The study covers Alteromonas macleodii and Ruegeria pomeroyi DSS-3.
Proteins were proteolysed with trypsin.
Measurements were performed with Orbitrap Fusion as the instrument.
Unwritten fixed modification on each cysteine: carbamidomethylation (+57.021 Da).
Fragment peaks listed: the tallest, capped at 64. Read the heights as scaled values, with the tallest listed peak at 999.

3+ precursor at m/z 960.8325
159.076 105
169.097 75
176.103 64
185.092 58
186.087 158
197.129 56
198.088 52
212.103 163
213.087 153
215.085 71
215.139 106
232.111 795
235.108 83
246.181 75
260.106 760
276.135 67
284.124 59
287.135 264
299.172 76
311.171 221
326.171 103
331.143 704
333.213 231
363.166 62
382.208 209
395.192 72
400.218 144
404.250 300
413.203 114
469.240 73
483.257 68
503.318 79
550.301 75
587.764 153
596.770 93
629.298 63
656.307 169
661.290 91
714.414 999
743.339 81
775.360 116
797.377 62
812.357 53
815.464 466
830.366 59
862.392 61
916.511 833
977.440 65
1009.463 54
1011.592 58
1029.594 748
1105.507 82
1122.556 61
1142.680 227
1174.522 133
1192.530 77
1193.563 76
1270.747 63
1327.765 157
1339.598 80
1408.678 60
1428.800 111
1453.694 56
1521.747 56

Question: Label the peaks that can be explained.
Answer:
246.181	y2
333.213	y3
404.250	y4
503.318	y5
714.414	y7
815.464	y8
916.511	y9
1029.594	y10
1142.680	y11
1270.747	y12
1327.765	y13
1428.800	y14
260.106	b2
331.143	b3
656.307	b6
743.339	b7
830.366	b8
977.440	b9
1105.507	b10
1192.530	b11
1339.598	b12
1011.592	y10-H2O
812.357	b8-H2O
1174.522	b11-H2O
232.111	a2
159.076	internal TG
169.097	internal AP
185.092	internal PD-CO
186.087	internal GQ
197.129	internal LT-H2O
212.103	internal PN
213.087	internal PD
215.139	internal LT
235.108	internal SF
276.135	internal FQ
284.124	internal APD
287.135	internal TGQ
299.172	internal GQL
311.171	internal PNV
326.171	internal PDL
363.166	internal SFQ
382.208	internal PNVA
400.218	internal LTGQ
413.203	internal PDLS
469.240	internal PNVAS

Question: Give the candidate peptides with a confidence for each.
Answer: CVAPDLSSFQSFLTGQLLTTPNVASVK
Assignment confidence: 0.99

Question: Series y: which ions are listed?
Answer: y2, y3, y4, y5, y7, y8, y9, y10, y11, y12, y13 and y14.

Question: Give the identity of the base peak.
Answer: The annotation at m/z 714.414 is y7, which stands for the last 7 residues (PNVASVK), charge 1+.

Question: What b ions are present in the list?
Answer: b2, b3, b6, b7, b8, b9, b10, b11 and b12.